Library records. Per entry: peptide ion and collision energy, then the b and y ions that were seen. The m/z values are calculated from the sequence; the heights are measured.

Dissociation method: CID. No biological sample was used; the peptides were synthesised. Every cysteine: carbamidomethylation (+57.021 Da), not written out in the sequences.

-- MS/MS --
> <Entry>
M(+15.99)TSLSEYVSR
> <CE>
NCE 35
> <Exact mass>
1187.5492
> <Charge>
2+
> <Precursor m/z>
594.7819
          Mass  rel. int. (%)     assignment
============================================
       175.119              4             y1
       249.090             46             b2
       262.151             80             y2
       336.122              7             b3
       361.219             26             y3
       370.682              1           y6^2
       427.224              1           y7^2
       449.206              8             b4
       521.264              3           y9^2
       524.283             38             y4
       536.238              8             b5
       653.325             27             y5
       665.281              6             b6
       740.357            100             y6
       828.344             12             b7
       853.441             53             y7
       927.413             10             b8
       940.473             59             y8
      1014.445              2             b9
      1041.521              4             y9

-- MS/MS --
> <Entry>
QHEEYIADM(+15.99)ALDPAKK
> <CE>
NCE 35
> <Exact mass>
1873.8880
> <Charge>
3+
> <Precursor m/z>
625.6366
          Mass  rel. int. (%)     assignment
============================================
       222.152             19           y4^2
       443.298            100             y4
       445.244             44           y8^2
       502.758             19           y9^2
       538.276             25          y10^2
       558.325             44             y5
       594.818             25          y11^2
       671.409             31             y6
       676.350             38          y12^2
       687.273             25             b5
       716.806             19          b12^2
       740.871             38          y13^2
       742.446             25             y7
       805.393            100          y14^2

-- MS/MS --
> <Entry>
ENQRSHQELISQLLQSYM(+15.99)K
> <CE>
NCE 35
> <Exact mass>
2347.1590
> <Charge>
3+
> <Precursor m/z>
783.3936
          Mass  rel. int. (%)     assignment
============================================
       294.148              7             y2
       372.151              2             b3
       376.675              2           b6^2
       393.197              6           y6^2
       440.705             12           b7^2
       449.739              1           y7^2
       457.212             17             y3
       505.226             41           b8^2
       513.768              2           y8^2
       528.253              4             b4
       544.244             52             y4
       557.284              4           y9^2
       561.768             67           b9^2
       613.826              1          y10^2
       615.284              2             b5
       618.310             86          b10^2
       661.826             29          b11^2
       670.368             10          y11^2
       672.302             42             y5
       725.855             65          b12^2
       734.889              5          y12^2
       752.343             46             b6
       838.939             81          b14^2
       867.448              3          y14^2
       880.402              6             b7
       898.470             25             y7
       902.969            100          b15^2
       910.964              5          y15^2
       946.485             33          b16^2
      1009.445              9             b8
      1026.529             20             y8
      1028.016             17          b17^2
      1053.044              3          y17^2
      1101.534             42          b18^2
      1113.561             53             y9
      1122.529              5             b9
      1226.645             13            y10
      1235.613             10            b10
      1322.645              3            b11
      1339.729              4            y11
      1468.772              2            y12

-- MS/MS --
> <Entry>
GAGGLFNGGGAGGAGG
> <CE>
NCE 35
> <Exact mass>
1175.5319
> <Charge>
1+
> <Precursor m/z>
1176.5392
          Mass  rel. int. (%)     assignment
============================================
       389.178              1             y6
       446.199              6             y7
       503.221             10             y8
       560.242             36             y9
       617.304              7             b7
       674.326             54             b8
       731.347              8             b9
       788.369              9            b10
       821.354             43            y11
       859.406             27            b11
       916.427             30            b12
       934.438             10            y12
       973.449             29            b13
       991.459             23            y13
      1044.486             76            b14
      1048.481            100            y14
      1101.507             62            b15
      1119.518              3            y15

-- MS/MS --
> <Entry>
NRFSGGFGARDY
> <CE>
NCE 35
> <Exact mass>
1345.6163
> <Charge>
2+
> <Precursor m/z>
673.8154
          Mass  rel. int. (%)     assignment
============================================
       271.151              4             b2
       297.108              2             y2
       310.151              2           b6^2
       364.672              2           y6^2
       383.685              1           b7^2
       393.182              1           y7^2
       418.220              2             b3
       421.693              4           y8^2
       453.209              2             y3
       465.209              1           y9^2
       505.252              3             b4
       524.246              2             y4
       525.765             19          b10^2
       538.743              2          y10^2
       562.273              3             b5
       581.268              5             y5
       583.279            100          b11^2
       616.794              4          y11^2
       619.295              3             b6
       728.336              2             y6
       766.363              7             b7
       785.358              4             y7
       823.385              4             b8
       842.379              8             y8
       894.422              6             b9
       929.411             10             y9
      1076.480             14            y10

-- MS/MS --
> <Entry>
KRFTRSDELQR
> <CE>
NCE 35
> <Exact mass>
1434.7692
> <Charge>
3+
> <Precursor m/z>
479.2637
          Mass  rel. int. (%)     assignment
============================================
       175.119             18             y1
       208.634              2           y3^2
       267.163              1           b4^2
       285.203              4             b2
       303.178              6             y2
       345.214             12           b5^2
       374.185              1           y6^2
       388.730             11           b6^2
       416.262             14             y3
       432.272             16             b3
       446.243            100           b7^2
       452.236             24           y7^2
       502.760              9           y8^2
       510.765             18           b8^2
       533.319              5             b4
       545.304             55             y4
       567.307             30           b9^2
       576.294             27           y9^2
       631.336             32          b10^2
       654.344              4          y10^2
       660.331              5             y5
       689.421              2             b5
       747.363              6             y6

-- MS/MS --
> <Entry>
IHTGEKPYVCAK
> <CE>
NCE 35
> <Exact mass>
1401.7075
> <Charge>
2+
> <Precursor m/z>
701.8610
          Mass  rel. int. (%)     assignment
============================================
       218.150              2             y2
       251.150             47             b2
       352.198             13             b3
       378.181             15             y3
       409.219              1             b4
       433.234              1           y7^2
       477.249              7             y4
       513.274              2           b9^2
       526.266              2           y9^2
       538.262             15             b5
       576.790             53          y10^2
       593.290              5          b10^2
       628.808             28          b11^2
       640.312              3             y5
       645.319             66          y11^2
       666.357             20             b6
       737.365             63             y6
       865.460             28             y7
       926.473              5             b8
       994.503              6             y8
      1025.542             18             b9
      1051.524             52             y9
      1152.572            100            y10
      1185.572              7            b10
      1256.609              7            b11

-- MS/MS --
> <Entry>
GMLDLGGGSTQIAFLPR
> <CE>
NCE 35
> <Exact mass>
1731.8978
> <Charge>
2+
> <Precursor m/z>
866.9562
          Mass  rel. int. (%)     assignment
============================================
       272.172             29             y2
       302.153              1             b3
       385.256             65             y3
       417.180              8             b4
       530.264             18             b5
       532.324             55             y4
       587.286             11             b6
       602.328              2          y12^2
       603.361             84             y5
       644.307              8             b7
       658.870             14          y13^2
       701.329              9             b8
       716.445             36             y6
       772.925             14          y15^2
       788.361              9             b9
       838.445             34          y16^2
       844.504             24             y7
       889.408              5            b10
       945.552             28             y8
      1017.467             14            b11
      1032.584             23             y9
      1089.605             25            y10
      1130.551             43            b12
      1146.627             46            y11
      1201.588             29            b13
      1203.648            100            y12
      1316.732             13            y13
      1348.657             61            b14
      1431.759              5            y14
      1461.741             61            b15
      1558.793              3            b16

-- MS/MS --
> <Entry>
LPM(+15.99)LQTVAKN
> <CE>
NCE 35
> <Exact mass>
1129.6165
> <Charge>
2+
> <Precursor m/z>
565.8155
          Mass  rel. int. (%)     assignment
============================================
       211.144              4             b2
       261.156             10             y2
       330.687              4           y6^2
       332.193             10             y3
       358.180              6             b3
       387.229              2           y7^2
       431.261              8             y4
       460.747             10           y8^2
       471.264              8             b4
       499.789             35           b9^2
       509.273            100           y9^2
       532.309             53             y5
       599.322             14             b5
       660.367             14             y6
       700.370             16             b6
       773.452             16             y7
       799.438             18             b7
       870.475             25             b8
       920.487             12             y8
       998.570             14             b9
      1017.540              2             y9

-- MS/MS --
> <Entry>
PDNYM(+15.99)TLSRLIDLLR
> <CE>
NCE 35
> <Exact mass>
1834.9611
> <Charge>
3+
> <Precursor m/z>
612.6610
          Mass  rel. int. (%)     assignment
============================================
       213.087              8             b2
       327.130              8             b3
       401.287             45             y3
       449.795              5           y7^2
       490.193              4             b4
       493.311             11           y8^2
       516.314             16             y4
       547.750             14           b9^2
       549.853              7           y9^2
       600.377             38          y10^2
       604.292              7          b10^2
       629.398             11             y5
       637.229              3             b5
       660.834              4          b11^2
       673.895             30          y11^2
       718.348             41          b12^2
       742.482              5             y6
       755.427             30          y12^2
       774.890              4          b13^2
       812.448            100          y13^2
       831.432              1          b14^2
       869.961             86          y14^2

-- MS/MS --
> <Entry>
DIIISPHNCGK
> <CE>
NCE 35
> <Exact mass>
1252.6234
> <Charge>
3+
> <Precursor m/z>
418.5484
          Mass  rel. int. (%)     assignment
============================================
       229.118             11             b2
       342.202              4             b3
       400.179              5           y7^2
       456.721             13           y8^2
       513.263            100           y9^2
       542.318              1             b5
       569.805              2          y10^2